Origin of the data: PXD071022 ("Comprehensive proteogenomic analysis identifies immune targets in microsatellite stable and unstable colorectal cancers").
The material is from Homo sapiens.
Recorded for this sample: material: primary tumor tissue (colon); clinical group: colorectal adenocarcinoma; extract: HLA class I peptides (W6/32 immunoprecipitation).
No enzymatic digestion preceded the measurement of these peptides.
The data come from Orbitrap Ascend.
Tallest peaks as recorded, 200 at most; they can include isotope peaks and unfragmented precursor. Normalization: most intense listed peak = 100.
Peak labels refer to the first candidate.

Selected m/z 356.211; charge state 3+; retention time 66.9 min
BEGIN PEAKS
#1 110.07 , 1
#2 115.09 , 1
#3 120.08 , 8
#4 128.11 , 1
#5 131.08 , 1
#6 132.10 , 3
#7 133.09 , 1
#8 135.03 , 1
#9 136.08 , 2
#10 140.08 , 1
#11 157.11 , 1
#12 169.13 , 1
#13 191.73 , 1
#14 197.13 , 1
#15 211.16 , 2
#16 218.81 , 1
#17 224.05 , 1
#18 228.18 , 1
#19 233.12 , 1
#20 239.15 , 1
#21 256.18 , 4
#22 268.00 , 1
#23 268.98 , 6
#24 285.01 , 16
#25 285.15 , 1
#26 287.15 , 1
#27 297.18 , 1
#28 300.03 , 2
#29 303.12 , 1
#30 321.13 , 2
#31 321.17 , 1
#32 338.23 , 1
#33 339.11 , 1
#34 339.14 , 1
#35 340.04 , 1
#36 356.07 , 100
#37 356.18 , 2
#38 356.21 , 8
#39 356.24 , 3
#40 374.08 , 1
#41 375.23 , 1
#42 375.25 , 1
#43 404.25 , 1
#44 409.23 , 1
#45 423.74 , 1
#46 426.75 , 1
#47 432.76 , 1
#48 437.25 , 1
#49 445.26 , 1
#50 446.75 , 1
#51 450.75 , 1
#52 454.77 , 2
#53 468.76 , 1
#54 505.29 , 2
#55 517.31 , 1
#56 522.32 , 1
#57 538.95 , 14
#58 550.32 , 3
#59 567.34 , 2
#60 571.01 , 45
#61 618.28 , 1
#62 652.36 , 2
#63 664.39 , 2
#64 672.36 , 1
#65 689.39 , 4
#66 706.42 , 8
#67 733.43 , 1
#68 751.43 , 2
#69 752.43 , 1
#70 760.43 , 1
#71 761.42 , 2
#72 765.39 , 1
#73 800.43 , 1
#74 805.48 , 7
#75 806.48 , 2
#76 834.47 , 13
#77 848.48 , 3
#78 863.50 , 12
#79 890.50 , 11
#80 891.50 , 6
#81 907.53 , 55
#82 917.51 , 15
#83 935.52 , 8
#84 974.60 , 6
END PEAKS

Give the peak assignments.
| m/z | ion |
|---|---|
| 120.08 | b2-NH3^2 |
| 132.10 | y1 |
| 228.18 | a2 |
| 239.15 | b2-NH3 |
| 256.18 | b2 |
| 375.25 | a3 |
| 409.23 | b7-NH3^2 |
| 446.75 | y8-H2O^2 |
| 517.31 | y5 |
| 522.32 | a4 |
| 550.32 | b4 |
| 689.39 | b5-NH3 |
| 706.42 | b5 |
| 760.43 | b6-NH3 |
| 806.48 | a7 |
| 834.47 | b7 |
| 907.53 | a8 |
| 917.51 | b8-H2O |
| 935.52 | b8 |

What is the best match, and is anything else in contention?
RVFFRAGTL [99%]

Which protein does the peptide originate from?
Unconventional myosin-XVIIIa (MYO18A, Q92614), residues 1169 to 1177.